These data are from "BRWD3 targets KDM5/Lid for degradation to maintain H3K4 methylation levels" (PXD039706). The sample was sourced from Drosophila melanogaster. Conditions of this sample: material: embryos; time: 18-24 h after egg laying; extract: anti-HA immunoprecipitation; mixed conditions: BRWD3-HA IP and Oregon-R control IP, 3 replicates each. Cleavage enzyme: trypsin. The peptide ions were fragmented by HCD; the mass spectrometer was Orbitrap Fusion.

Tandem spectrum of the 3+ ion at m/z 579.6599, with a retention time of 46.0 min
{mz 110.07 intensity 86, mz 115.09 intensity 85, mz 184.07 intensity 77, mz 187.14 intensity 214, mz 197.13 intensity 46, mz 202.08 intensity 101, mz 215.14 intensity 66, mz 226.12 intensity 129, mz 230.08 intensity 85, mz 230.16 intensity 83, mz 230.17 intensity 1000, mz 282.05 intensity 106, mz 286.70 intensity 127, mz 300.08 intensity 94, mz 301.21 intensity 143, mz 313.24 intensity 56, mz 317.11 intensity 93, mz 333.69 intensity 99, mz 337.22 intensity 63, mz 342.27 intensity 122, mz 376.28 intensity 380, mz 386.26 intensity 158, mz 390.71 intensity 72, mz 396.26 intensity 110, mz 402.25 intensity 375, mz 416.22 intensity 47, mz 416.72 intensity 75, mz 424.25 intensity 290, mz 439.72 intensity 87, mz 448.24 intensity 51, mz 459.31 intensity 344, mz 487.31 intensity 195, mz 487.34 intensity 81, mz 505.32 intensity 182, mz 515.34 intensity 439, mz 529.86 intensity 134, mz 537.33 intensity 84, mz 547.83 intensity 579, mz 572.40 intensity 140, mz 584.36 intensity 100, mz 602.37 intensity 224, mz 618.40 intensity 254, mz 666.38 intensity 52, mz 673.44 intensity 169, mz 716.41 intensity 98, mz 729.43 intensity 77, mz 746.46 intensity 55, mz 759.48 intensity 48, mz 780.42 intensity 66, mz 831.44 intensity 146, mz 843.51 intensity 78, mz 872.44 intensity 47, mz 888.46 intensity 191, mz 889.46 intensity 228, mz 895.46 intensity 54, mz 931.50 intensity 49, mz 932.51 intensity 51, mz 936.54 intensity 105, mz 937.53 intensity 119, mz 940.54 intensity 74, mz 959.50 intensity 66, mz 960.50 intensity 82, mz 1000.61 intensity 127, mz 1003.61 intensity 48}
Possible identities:
  [TMT6plex]-GHLENNPQLEK[TMT6plex], probability 99%
Mods: a TMT 6/10/11-plex tag on the N-terminus and a TMT 6/10/11-plex tag on K11 | Elemental formula: C70[13C]8H127N19[15N]2O23 | Monoisotopic mass: 1735.9623 Da | Explained intensity: 33% | Bond coverage: 9 of 10 | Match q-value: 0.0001 | Organism: Drosophila melanogaster
What each peak is:
110.07: imm H
230.17: intact tag
333.69: b4++
376.28: y1+
390.71: b5++
396.26: a2+
424.25: b2+
487.31: y2-H2O+
505.32: y2+
537.33: b3+
618.40: y3+
666.38: b4+
729.43: y4-NH3+
746.46: y4+
780.42: b5+
843.51: y5+